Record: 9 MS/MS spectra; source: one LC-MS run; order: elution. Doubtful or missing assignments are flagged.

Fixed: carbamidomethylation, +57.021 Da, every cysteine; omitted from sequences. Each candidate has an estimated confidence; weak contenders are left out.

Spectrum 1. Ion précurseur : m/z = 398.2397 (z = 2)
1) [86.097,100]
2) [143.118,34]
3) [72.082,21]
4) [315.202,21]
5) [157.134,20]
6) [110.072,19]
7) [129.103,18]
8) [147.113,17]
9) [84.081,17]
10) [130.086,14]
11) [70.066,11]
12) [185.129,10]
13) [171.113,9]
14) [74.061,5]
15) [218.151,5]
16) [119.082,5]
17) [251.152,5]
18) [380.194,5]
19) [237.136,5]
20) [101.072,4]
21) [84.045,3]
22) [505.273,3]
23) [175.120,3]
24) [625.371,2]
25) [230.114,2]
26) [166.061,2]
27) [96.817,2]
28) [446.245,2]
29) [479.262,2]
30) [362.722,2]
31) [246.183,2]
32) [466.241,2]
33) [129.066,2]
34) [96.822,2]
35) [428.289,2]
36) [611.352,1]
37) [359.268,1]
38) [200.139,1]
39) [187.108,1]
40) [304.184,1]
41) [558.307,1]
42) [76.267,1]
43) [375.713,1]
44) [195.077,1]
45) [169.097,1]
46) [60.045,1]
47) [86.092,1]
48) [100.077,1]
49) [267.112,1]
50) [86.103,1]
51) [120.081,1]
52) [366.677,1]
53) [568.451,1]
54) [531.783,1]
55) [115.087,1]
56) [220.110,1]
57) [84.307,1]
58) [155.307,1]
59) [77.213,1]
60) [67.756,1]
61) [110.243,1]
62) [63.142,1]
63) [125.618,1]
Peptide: AVEHLVK
Estimated probability: 0.45
Matched peaks:
86.097  imm L/I
143.118  a2
72.082  imm V
110.072  imm H
129.103  y1-H2O
147.113  y1
84.081  imm K-NH3
130.086  y1-NH3
171.113  b2
251.152  int HL
380.194  int EHL
84.045  imm E-H2O
625.371  y5
479.262  int VEHL
362.722  y6 2+
246.183  y2
359.268  y3
304.184  y5-H2O 2+
267.112  int EH

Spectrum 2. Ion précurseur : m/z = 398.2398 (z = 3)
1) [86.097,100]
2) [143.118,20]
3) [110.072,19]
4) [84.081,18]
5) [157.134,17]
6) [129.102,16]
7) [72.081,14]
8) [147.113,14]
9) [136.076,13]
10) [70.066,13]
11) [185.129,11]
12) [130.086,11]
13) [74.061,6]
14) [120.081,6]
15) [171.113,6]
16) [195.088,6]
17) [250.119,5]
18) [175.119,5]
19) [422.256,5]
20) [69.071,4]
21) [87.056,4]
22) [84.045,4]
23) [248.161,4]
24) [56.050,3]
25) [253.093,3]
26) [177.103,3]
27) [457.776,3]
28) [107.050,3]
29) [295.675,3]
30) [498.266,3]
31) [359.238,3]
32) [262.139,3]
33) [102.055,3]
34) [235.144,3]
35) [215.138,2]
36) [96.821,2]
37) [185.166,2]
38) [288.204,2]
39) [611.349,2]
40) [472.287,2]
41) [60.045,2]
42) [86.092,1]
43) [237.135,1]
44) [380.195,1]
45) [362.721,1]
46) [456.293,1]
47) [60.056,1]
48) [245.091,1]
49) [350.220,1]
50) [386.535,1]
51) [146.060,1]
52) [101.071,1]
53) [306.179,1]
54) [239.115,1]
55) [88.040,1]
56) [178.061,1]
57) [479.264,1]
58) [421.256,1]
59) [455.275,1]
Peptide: not identified

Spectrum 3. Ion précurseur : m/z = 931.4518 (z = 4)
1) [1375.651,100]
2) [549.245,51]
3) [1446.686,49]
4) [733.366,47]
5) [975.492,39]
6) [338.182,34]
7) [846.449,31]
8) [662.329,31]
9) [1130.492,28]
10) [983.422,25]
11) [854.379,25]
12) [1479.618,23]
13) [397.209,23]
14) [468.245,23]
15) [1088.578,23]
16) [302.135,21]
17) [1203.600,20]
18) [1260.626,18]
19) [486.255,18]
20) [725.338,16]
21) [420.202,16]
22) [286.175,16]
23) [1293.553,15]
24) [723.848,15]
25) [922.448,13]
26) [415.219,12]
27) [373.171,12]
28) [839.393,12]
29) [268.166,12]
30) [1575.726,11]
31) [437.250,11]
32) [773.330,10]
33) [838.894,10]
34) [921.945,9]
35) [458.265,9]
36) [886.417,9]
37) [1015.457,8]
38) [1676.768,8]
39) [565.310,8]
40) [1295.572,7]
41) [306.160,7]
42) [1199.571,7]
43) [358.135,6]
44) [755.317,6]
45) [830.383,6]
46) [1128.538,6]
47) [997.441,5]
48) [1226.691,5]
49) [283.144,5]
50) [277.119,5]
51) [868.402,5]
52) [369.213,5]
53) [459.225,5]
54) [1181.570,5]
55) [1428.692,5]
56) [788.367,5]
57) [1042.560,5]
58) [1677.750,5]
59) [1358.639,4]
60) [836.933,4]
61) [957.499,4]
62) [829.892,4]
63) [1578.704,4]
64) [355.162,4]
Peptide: no peptide assigned

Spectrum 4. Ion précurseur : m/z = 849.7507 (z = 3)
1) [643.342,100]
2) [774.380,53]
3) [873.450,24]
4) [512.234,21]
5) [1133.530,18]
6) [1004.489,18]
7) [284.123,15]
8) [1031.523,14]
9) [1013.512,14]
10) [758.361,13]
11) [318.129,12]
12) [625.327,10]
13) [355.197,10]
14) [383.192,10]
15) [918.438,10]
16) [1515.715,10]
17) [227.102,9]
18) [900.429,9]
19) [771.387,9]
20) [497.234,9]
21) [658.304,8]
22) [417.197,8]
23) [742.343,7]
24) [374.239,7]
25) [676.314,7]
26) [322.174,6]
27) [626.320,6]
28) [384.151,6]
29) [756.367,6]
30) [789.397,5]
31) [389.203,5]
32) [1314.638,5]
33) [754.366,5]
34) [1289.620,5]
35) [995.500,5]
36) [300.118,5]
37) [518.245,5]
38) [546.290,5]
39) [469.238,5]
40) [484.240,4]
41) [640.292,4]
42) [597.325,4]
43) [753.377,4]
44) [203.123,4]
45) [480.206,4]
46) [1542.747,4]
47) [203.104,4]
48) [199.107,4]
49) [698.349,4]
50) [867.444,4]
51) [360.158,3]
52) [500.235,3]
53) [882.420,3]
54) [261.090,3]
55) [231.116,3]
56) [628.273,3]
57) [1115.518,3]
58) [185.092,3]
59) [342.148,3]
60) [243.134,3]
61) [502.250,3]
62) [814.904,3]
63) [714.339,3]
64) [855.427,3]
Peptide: no reliable match

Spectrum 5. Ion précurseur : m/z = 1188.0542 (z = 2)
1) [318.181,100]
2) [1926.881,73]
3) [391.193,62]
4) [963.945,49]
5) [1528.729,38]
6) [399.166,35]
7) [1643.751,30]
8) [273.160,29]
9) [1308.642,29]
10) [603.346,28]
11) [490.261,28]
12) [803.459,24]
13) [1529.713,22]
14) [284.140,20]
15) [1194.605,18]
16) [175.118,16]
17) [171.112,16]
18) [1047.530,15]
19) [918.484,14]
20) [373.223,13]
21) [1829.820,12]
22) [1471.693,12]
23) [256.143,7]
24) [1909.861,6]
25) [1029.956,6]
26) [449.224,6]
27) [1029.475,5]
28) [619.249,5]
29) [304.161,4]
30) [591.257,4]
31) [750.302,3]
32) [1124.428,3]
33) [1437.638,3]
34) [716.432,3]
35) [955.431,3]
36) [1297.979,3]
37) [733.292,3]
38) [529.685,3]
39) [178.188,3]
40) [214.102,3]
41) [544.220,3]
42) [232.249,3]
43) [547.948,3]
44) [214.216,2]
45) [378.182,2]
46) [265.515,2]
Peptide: unassigned

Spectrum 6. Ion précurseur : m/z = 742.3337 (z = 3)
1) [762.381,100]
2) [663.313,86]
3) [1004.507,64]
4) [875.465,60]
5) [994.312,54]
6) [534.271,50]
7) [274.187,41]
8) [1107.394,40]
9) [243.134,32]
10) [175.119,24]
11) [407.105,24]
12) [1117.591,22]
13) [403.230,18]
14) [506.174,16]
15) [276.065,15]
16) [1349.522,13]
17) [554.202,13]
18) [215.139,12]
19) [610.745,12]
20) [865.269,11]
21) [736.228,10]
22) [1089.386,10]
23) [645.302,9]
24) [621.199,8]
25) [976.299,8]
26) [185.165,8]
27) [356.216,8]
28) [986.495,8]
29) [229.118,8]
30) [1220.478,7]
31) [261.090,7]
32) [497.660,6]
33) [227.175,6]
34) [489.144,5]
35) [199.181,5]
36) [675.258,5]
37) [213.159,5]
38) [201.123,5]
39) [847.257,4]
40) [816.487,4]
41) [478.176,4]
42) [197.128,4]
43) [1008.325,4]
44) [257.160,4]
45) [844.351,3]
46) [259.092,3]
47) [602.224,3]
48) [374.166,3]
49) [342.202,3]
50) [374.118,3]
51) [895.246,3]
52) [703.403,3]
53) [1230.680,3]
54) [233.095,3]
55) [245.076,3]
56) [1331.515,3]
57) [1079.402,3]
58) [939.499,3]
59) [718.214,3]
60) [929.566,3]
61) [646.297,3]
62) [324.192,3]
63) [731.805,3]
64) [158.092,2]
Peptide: unidentified

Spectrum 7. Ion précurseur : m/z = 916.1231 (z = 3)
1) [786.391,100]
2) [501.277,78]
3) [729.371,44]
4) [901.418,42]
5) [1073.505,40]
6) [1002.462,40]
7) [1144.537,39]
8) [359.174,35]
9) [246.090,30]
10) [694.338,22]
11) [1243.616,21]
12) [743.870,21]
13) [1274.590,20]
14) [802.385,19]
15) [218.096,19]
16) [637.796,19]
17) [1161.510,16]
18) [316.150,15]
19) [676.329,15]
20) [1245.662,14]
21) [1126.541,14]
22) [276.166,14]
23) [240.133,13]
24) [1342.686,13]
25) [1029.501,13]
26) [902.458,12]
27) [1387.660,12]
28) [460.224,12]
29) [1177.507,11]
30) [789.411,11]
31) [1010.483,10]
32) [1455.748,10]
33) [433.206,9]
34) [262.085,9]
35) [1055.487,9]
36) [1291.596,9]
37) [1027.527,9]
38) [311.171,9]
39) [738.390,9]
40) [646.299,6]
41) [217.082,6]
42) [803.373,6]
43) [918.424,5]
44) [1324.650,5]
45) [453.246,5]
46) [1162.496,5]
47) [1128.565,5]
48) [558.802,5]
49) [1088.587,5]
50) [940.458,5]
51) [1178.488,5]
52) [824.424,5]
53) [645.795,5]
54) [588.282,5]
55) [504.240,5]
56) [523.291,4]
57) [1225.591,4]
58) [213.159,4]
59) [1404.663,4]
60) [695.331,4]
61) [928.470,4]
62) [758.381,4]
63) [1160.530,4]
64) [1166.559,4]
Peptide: no confident match
Seems to contain ions of: NMITGAAQM(ox)DGAILVVAATDGPMPQTR [z=3] - b2 246.090, y2 276.166, b3 359.174, b4 460.224, y4 501.277, b6 588.282, y6 729.371, y7 786.391, y8 901.418, y9 1002.462, y10 1073.505, y11 1144.537, y12 1243.616, y13 1342.686

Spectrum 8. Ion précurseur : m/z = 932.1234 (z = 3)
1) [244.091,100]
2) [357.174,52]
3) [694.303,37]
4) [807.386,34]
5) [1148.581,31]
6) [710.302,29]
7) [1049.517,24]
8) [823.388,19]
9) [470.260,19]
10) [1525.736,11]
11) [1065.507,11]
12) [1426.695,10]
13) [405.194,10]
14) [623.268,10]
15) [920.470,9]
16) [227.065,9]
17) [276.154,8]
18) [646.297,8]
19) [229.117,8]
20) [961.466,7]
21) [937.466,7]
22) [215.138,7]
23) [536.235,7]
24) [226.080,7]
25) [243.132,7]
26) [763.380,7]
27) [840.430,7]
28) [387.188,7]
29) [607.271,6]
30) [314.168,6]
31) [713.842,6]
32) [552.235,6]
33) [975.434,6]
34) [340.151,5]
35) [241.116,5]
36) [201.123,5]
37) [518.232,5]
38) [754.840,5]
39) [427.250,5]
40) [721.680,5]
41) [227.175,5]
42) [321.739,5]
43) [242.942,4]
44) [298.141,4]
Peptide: unknown

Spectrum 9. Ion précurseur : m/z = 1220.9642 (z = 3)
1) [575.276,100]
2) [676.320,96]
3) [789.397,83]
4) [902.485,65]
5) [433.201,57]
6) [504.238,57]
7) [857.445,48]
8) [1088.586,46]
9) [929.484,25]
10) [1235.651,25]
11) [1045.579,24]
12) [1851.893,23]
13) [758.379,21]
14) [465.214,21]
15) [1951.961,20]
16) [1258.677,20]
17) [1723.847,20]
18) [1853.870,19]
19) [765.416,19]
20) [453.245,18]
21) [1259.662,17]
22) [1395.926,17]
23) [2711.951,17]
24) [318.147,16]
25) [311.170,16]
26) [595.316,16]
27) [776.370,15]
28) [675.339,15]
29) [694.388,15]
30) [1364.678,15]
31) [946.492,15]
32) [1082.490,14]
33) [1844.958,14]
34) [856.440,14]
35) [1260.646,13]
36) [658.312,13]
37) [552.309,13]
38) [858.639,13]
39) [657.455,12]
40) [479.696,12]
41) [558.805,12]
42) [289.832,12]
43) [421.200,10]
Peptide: no reliable match

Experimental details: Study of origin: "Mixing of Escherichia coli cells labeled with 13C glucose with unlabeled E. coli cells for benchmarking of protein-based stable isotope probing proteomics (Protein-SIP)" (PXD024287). Source species: Escherichia coli. Benchmark for protein-based stable isotope probing (Protein-SIP) algorithms. Escherichia coli was grown to near-complete labeling on M9 glucose in which 1% or 10% of the glucose was single-carbon (13C2) or fully labeled (13C1-6) 13C glucose, in triplicate cultures. Labeled cells were then mixed with unlabeled cells at fixed ratios (50% to 99% unlabeled) to test quantification of partial labeling. The sample: strain: K-12; material: cell pellet; medium: M9 minimal medium with glucose. The protease used was trypsin. Acquisition details: instrument Q Exactive Plus, fragmentation HCD.